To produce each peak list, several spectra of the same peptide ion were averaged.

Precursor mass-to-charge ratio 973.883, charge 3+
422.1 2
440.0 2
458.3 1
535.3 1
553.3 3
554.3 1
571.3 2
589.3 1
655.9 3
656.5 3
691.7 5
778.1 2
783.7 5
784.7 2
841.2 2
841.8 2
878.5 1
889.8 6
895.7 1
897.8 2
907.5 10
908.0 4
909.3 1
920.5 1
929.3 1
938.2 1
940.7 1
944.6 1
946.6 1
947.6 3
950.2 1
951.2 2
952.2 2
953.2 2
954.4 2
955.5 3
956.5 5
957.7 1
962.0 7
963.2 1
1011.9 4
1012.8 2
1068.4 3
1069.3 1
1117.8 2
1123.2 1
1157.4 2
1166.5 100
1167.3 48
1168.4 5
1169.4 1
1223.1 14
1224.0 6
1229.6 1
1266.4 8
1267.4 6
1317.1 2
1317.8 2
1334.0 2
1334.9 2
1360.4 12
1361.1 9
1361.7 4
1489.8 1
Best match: SISTSLPVLDLIDAIAPNAVRPEMIKR, 99%
Explained intensity: 50% | Backbone bonds with an ion: 11 of 26
Peak annotations:
422.1 2 ?
440.0 2 ?
458.3 1 ?
535.3 1 ?
553.3 3 ?
554.3 1 ?
571.3 2 ?
589.3 1 ?
655.9 3 y11^2
656.5 3 ?
691.7 5 ?
778.1 2 y21^3
783.7 5 y14^2
784.7 2 ?
841.2 2 ?
841.8 2 ?
878.5 1 ?
889.8 6 ?
895.7 1 ?
897.8 2 y16^2
907.5 10 y25^3
908.0 4 ?
909.3 1 ?
920.5 1 ?
929.3 1 ?
938.2 1 ?
940.7 1 ?
944.6 1 ?
946.6 1 ?
947.6 3 ?
950.2 1 ?
951.2 2 ?
952.2 2 ?
953.2 2 ?
954.4 2 y17^2
955.5 3 ?
956.5 5 ?
957.7 1 ?
962.0 7 ?
963.2 1 ?
1011.9 4 y18^2
1012.8 2 ?
1068.4 3 y19^2
1069.3 1 ?
1117.8 2 ?
1123.2 1 ?
1157.4 2 ?
1166.5 100 y21^2
1167.3 48 ?
1168.4 5 ?
1169.4 1 ?
1223.1 14 y22^2
1224.0 6 ?
1229.6 1 ?
1266.4 8 y23^2
1267.4 6 ?
1317.1 2 y24^2
1317.8 2 ?
1334.0 2 ?
1334.9 2 ?
1360.4 12 y25^2
1361.1 9 ?
1361.7 4 ?
1489.8 1 ?

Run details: Derived from Rattus norvegicus. Fragmentation was carried out by CID. MS2 resolution: low (0.5 m/z tolerance).